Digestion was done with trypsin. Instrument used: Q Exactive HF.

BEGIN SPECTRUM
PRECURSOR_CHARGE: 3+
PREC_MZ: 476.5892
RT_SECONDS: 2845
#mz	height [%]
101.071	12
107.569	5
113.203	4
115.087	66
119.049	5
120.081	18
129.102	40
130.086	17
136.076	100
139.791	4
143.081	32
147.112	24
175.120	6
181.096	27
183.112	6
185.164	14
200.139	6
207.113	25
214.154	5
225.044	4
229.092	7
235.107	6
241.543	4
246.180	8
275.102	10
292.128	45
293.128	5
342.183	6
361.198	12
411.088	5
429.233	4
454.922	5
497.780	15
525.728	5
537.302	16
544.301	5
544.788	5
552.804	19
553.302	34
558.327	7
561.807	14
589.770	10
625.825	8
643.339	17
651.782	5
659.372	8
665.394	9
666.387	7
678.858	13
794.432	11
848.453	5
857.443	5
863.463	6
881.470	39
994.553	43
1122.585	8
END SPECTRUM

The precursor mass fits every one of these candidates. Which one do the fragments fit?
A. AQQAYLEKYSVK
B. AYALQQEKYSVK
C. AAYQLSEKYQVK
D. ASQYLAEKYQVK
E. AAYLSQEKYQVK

Answer: C, AAYQLSEKYQVK.

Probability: 99%
Ions assigned:
* 147.112 = y1
* 246.180 = y2
* 537.302 = y4
* 665.394 = y5
* 794.432 = y6
* 881.470 = y7
* 994.553 = y8
* 497.780 = y8++
* 561.807 = y9++
* 643.339 = y10++
* 678.858 = y11++
* 143.081 = b2
* 129.102 = y1-H2O
* 130.086 = y1-NH3
* 863.463 = y7-H2O
* 552.804 = y9-H2O++
* 553.302 = y9-NH3++
* 115.087 = a2
* 207.113 = internal AY-CO
* 235.107 = internal AY
* 292.128 = internal YQ
* 101.071 = Imm-Q
* 136.076 = Imm-Y